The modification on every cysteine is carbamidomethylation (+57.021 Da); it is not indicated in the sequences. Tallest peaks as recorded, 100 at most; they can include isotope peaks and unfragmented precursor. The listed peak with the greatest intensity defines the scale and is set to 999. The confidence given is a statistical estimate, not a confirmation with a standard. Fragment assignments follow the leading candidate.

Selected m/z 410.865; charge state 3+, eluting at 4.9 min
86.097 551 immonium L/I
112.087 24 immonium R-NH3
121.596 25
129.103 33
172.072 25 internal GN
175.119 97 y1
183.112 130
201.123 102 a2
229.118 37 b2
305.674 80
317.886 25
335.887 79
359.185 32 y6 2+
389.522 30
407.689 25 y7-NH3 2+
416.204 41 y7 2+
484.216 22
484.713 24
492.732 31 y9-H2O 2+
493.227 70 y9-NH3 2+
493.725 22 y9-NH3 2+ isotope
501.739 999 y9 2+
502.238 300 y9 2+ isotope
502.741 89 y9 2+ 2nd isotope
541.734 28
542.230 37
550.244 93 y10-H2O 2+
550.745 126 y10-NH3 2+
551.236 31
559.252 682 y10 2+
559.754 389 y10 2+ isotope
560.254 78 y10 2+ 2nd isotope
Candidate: LDGNNAEEGRR
Estimated confidence: 98%
Not ruled out: none
Mods: none; Matched intensity: 87%; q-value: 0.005; From protein: Succinate--CoA ligase [ADP-forming] subunit beta (sucC, Q0RRK0); Location: 364-374; Taxon: Frankia alni; Observed mass: 1229.573 Da; Order not fixed by the main ion series: G3-N4, A6-R10

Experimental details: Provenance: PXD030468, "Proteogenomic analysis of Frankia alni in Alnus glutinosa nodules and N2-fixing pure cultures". The sample was sourced from Frankia alni. Sample details: strain: ACN14a. Digestion of the proteins employed trypsin. Analysis was carried out on Q Exactive HF.